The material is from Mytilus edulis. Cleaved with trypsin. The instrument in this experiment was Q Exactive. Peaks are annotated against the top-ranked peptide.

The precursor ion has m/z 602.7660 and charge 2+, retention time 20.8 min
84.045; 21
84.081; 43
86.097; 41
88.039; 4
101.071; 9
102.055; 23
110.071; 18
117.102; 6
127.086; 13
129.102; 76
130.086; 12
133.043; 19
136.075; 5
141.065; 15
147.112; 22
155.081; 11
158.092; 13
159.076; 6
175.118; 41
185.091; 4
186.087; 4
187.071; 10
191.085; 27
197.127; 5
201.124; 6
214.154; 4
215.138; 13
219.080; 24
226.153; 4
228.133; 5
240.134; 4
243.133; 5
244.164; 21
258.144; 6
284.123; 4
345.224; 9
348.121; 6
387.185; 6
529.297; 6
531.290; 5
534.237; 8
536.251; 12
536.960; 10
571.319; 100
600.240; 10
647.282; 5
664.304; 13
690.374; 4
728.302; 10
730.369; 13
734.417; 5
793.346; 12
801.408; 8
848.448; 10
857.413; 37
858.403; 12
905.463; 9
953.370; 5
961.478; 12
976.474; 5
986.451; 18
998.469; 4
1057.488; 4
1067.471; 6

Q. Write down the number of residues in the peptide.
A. Residue count: 11.

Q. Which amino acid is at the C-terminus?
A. R (arginine).

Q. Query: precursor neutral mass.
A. Multiplying (m/z − 1.00728) by 2 gives a neutral mass of 1203.517 Da.

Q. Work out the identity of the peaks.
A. 175.118: y1 | 345.224: y3 | 571.319: y5 | 857.413: y8 | 986.451: y9 | 1057.488: y10 | 219.080: b2 | 348.121: b3 | 158.092: y1-NH3 | 155.081: b2-CH4SO | 284.123: b3-CH4SO | 191.085: a2 | 84.045: immonium E-H2O | 88.039: immonium D | 102.055: immonium E

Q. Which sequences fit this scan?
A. M[Oxidation]AEGNDPEAVR
Chance of being right: 99%

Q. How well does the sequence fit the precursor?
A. With a calculated m/z of 602.7668, the error comes to -1.3 ppm.

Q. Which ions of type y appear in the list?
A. y1, y3, y5, y8, y9 and y10.